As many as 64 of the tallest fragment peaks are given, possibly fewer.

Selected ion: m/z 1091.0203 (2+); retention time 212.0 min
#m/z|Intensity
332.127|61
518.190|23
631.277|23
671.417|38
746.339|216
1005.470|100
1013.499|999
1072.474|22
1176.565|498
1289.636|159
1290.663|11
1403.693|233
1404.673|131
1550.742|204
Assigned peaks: y7 746.339, y10 1013.499, y11 1176.565, y12 1289.636, y13 1403.693, y14 1550.742, b3 332.127, b5 518.190, b6 631.277, b9 1005.470
Matches:
1. AMEADLFNLYPAVGEVNGDR 90%
Monoisotopic mass: 2180.0208 Da
Precursor mass error: +2.4 ppm
Cleavages seen: 8 of 19
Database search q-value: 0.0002
Source protein: Endonuclease I (endA, Q88HI2)
Protein positions: 119-138
Residues the ladder does not order: A1-E3, A4-D5, P11-V13, G14-R20

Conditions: Source organism: Pseudomonas putida KT2440. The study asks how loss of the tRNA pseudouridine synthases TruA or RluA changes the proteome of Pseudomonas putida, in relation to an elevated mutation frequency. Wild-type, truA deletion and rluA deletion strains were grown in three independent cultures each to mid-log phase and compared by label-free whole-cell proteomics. The peptides come from proteins digested with trypsin. Instrument: LTQ Orbitrap XL.